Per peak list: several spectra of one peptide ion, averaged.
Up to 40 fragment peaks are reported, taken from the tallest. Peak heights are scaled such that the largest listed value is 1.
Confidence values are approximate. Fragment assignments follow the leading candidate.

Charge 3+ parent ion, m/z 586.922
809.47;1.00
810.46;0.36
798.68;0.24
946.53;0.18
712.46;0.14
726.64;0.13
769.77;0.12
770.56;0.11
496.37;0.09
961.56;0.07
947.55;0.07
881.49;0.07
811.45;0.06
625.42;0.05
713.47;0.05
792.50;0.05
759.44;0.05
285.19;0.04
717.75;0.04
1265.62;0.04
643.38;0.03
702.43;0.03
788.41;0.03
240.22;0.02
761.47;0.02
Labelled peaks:
809.47,y7
810.46,y7 13C
798.68,y14^2
946.53,y8
712.46,y6
726.64,y12^2
769.77,y13^2
496.37,y4
947.55,y8 13C
625.42,y5
713.47,y6 13C
792.50,y7-NH3
1265.62,y11
702.43,b13-H2O^2
Sequence: YGSWDGFHPSESAYR
Conf.: 99%
Other candidates: none found
Matched intensity: 82%; Order taken from the database: D5-F7, S12-R15

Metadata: Sampled organism(s): Zea mays. Fragment ions were generated by HCD. Fragments were measured at unit resolution, so match them within 0.5 m/z.